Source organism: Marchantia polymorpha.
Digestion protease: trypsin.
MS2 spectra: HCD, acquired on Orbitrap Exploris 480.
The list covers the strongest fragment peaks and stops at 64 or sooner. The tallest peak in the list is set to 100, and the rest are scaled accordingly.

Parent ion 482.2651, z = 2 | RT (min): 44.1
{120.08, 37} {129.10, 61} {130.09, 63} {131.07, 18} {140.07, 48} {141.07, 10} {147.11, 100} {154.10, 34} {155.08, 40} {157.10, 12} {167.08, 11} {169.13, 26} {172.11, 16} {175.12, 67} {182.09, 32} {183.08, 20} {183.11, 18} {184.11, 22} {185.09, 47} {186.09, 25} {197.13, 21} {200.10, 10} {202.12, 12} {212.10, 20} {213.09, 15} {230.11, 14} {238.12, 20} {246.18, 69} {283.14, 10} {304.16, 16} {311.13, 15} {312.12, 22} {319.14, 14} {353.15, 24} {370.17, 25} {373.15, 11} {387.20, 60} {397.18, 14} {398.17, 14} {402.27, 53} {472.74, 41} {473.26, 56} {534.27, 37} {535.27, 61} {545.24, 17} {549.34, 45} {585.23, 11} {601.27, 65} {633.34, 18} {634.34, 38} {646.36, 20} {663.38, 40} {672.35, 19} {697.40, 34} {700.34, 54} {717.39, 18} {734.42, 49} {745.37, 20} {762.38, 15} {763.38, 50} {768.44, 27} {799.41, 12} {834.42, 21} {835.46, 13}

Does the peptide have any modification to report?
Modifications to report: none.

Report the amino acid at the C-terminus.
K, lysine.

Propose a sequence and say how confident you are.
1. QTANFGVVK: 99%

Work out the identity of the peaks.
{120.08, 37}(imm(F)) {129.10, 61}(y1-H2O) {130.09, 63}(y1-NH3) {131.07, 18}(?) {140.07, 48}(?) {141.07, 10}(?) {147.11, 100}(y1) {154.10, 34}(?) {155.08, 40}(?) {157.10, 12}(internal-GV) {167.08, 11}(?) {169.13, 26}(?) {172.11, 16}(?) {175.12, 67}(?) {182.09, 32}(?) {183.08, 20}(?) {183.11, 18}(?) {184.11, 22}(?) {185.09, 47}(?) {186.09, 25}(internal-AN) {197.13, 21}(?) {200.10, 10}(?) {202.12, 12}(a2) {212.10, 20}(b2-H2O) {213.09, 15}(b2-NH3) {230.11, 14}(b2) {238.12, 20}(?) {246.18, 69}(y2) {283.14, 10}(b3-H2O) {304.16, 16}(internal-FGV) {311.13, 15}(?) {312.12, 22}(?) {319.14, 14}(internal-NFG) {353.15, 24}(?) {370.17, 25}(?) {373.15, 11}(?) {387.20, 60}(?) {397.18, 14}(b4-H2O) {398.17, 14}(b4-NH3) {402.27, 53}(y4) {472.74, 41}(?) {473.26, 56}(p-H2O^2) {534.27, 37}(?) {535.27, 61}(?) {545.24, 17}(b5-NH3) {549.34, 45}(y5) {585.23, 11}(?) {601.27, 65}(b6-H2O) {633.34, 18}(?) {634.34, 38}(?) {646.36, 20}(y6-NH3) {663.38, 40}(y6) {672.35, 19}(?) {697.40, 34}(?) {700.34, 54}(b7-H2O) {717.39, 18}(y7-NH3) {734.42, 49}(y7) {745.37, 20}(?) {762.38, 15}(?) {763.38, 50}(?) {768.44, 27}(?) {799.41, 12}(b8-H2O) {834.42, 21}(?) {835.46, 13}(y8)
Another precursor seems to contribute: QAEVFPDR/2 at m/z 481.24, with 175.12 -> y1 | 200.10 -> b2 | 387.20 -> y3 | 534.27 -> y4 | 633.34 -> y5 | 762.38 -> y6